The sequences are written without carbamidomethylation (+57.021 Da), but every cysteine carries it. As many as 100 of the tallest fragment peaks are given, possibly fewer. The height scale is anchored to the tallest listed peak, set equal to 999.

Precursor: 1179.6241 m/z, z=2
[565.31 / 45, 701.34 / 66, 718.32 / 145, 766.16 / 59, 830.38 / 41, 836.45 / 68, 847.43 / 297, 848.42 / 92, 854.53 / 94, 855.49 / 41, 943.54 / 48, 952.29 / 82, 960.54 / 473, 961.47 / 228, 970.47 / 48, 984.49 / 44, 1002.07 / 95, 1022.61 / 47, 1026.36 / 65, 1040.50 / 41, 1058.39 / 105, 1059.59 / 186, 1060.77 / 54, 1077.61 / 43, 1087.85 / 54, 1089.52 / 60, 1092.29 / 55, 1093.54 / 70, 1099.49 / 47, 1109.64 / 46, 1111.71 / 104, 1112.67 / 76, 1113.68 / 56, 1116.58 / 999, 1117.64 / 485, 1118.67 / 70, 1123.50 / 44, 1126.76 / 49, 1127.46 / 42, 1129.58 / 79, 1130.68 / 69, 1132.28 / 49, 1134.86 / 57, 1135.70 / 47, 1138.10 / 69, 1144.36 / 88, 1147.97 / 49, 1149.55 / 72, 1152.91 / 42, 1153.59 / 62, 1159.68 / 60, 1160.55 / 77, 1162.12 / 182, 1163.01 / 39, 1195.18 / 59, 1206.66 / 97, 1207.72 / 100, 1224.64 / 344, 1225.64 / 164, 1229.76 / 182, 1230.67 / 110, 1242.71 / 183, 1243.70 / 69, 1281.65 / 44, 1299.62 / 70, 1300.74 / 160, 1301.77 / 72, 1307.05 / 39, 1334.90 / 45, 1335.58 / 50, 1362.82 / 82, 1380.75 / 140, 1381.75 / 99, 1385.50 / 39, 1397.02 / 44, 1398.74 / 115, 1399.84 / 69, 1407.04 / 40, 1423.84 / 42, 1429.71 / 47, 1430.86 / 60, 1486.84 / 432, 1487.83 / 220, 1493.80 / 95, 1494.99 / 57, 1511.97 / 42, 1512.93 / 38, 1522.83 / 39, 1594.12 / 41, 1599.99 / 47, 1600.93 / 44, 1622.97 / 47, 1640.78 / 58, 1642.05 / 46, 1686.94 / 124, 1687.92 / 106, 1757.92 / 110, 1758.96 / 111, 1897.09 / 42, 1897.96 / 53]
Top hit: LDTATVASLGEAIGVLEQQSDLK
Confidence: confident
Other possibilities: -
Formula: C101H172N26O38; Precursor error: +0.5 ppm; Share of listed intensity explained: 70%; Cleavages seen: 13 of 22; Protein: Fatty acid oxidation complex subunit alpha (fadB, Q8X8I2)
Marked peaks: 718.32 y6+ | 847.43 y7+ | 960.54 y8+ | 1059.59 y9+ | 1116.58 y10+ | 1229.76 y11+ | 1300.74 y12+ | 1429.71 y13+ | 1486.84 y14+ | 1599.99 y15+ | 1686.94 y16+ | 1757.92 y17+ | 1129.58 b12+ | 1242.71 b13+ | 1299.62 b14+ | 1398.74 b15+ | 1511.97 b16+ | 1897.09 b19+ | 701.34 y6-NH3+ | 830.38 y7-NH3+ | 943.54 y8-NH3+ | 1099.49 y10-NH3+ | 854.53 b9-H2O+ | 1040.50 b11-H2O+ | 1111.71 b12-H2O+ | 1224.64 b13-H2O+ | 1281.65 b14-H2O+ | 1380.75 b15-H2O+ | 1493.80 b16-H2O+ | 1622.97 b17-H2O+ | 848.42 y7+ isotope | 961.47 y8+ isotope | 1060.77 y9+ isotope | 1112.67 b12-H2O+ isotope | 1117.64 y10+ isotope | 1130.68 b12+ isotope | 1225.64 b13-H2O+ isotope | 1230.67 y11+ isotope | 1243.70 b13+ isotope | 1301.77 y12+ isotope | 1381.75 b15-H2O+ isotope | 1399.84 b15+ isotope | 1487.83 y14+ isotope | 1494.99 b16-H2O+ isotope | 1512.93 b16+ isotope | 1600.93 y15+ isotope | 1687.92 y16+ isotope | 1758.96 y17+ isotope | 1897.96 b19+ isotope

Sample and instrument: The analysed material came from Escherichia coli. Recorded for this sample: method: C18 nanoLC, Orbitrap Fusion Lumos, positive mode, DDA CID. Digestion of the proteins employed trypsin. Tandem mass spectra were obtained by CID. Fragment tolerance: 0.5 m/z.